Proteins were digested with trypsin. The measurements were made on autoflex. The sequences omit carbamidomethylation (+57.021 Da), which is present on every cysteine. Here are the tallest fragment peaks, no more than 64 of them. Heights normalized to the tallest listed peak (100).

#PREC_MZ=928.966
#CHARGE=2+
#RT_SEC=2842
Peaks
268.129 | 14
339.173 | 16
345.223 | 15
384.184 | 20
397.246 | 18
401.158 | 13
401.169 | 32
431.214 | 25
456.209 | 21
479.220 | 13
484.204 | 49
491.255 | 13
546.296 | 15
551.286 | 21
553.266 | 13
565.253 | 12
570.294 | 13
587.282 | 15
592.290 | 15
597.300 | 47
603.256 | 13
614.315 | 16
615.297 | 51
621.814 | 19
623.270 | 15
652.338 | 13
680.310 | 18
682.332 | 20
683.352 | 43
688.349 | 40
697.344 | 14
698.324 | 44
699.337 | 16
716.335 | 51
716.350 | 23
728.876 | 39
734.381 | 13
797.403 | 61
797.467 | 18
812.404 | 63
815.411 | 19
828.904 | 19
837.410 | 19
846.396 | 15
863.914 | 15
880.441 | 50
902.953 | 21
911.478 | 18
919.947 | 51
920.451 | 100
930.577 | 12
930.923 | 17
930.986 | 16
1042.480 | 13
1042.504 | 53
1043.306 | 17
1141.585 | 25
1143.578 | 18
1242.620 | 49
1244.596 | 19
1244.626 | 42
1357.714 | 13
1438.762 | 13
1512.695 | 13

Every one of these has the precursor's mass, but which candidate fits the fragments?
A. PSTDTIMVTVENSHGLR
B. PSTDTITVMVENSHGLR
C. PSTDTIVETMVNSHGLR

B
In terms of matched b and y ions, the counts are 11 for A, 15 for B and 10 for C.

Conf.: 0.99
Fragment ions: 268.129 -> b3-18, 345.223 -> y3, 401.169 -> b4, 431.214 -> int. TDTI, 484.204 -> b5-18, 615.297 -> b6, 621.814 -> y11^2+, 683.352 -> y6, 688.349 -> a7, 698.324 -> b7-18, 716.350 -> b7, 728.876 -> y13^2+, 797.403 -> b8-18, 812.404 -> y7, 815.411 -> b8, 880.441 -> y16^2+, 911.478 -> y8, 919.947 -> precursor-18^2+, 920.451 -> precursor-17^2+, 1042.504 -> y9, 1141.585 -> y10, 1242.620 -> y11, 1438.762 -> y13-18, 1512.695 -> b14